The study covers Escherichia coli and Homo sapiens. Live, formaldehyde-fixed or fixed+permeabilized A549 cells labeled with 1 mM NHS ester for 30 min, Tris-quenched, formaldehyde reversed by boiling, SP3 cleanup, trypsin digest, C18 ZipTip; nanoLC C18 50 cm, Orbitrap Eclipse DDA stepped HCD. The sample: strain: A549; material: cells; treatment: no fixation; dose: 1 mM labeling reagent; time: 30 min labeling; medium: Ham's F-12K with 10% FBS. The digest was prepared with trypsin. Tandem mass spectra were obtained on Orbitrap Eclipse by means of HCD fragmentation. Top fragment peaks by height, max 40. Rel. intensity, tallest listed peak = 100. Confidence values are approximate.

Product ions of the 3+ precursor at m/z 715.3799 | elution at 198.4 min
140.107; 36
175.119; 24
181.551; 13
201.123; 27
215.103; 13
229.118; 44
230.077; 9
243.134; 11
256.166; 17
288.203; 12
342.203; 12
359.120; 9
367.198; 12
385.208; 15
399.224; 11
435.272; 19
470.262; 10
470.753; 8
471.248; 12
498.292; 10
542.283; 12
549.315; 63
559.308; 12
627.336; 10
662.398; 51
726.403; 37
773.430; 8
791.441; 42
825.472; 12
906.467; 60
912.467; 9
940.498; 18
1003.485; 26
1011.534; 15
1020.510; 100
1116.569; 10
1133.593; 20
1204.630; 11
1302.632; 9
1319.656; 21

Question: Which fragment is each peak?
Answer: {"175.119": "y1", "288.203": "y2", "435.272": "y3", "549.315": "y4", "662.398": "y5", "791.441": "y6", "906.467": "y7", "1020.510": "y8", "1133.593": "y9", "1204.630": "y10", "1319.656": "y11", "229.118": "b2", "342.203": "b3", "471.248": "b4", "542.283": "b5", "726.403": "b6", "825.472": "b7", "940.498": "b8", "470.753": "b8^2", "1011.534": "b9", "773.430": "y6-H2O", "1003.485": "y8-NH3", "1116.569": "y9-NH3", "1302.632": "y11-NH3", "201.123": "a2", "215.103": "internal VD", "230.077": "internal ND", "243.134": "internal EL", "256.166": "internal AK[Propionyl]", "359.120": "internal NDE", "367.198": "internal EAK[Propionyl]-H2O", "385.208": "internal EAK[Propionyl]", "399.224": "internal K[Propionyl]VD", "470.262": "internal AK[Propionyl]VD", "498.292": "internal LEAK[Propionyl]"}

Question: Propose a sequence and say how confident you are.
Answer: VELEAK[Propionyl]VDALNDEINFLR
Certainty: 90%